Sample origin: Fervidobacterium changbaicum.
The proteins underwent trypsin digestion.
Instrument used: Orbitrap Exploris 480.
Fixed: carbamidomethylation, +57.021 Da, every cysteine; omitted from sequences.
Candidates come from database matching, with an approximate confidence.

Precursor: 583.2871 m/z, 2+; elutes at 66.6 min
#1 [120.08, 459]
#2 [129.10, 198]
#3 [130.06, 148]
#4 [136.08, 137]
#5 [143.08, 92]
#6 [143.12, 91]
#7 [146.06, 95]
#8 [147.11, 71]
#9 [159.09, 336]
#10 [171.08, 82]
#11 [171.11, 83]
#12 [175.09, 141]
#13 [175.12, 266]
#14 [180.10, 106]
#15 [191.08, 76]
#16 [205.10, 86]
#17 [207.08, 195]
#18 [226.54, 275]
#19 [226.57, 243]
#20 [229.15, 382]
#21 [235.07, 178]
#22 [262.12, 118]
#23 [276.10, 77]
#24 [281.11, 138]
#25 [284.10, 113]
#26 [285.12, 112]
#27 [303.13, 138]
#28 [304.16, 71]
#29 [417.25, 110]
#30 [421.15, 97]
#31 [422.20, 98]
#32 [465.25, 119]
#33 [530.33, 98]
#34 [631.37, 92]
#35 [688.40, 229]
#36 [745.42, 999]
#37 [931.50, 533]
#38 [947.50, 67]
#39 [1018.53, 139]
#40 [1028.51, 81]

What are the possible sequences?
M(+15.99)SWGGTLIER
Probability: 99%

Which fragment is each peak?
* 175.12 = y1
* 304.16 = y2
* 417.25 = y3
* 530.33 = y4
* 631.37 = y5
* 688.40 = y6
* 745.42 = y7
* 931.50 = y8
* 1018.53 = y9
* 235.07 = b2
* 421.15 = b3
* 171.08 = b2-CH4SO
* 207.08 = a2
* 159.09 = imm W

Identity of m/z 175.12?
The m/z 175.12 peak is y1, meaning the last residue (R), charge 1+.

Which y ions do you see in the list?
y1, y2, y3, y4, y5, y6, y7, y8 and y9.

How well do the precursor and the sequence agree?
Theory gives m/z 583.2871; the error is then -0.1 ppm.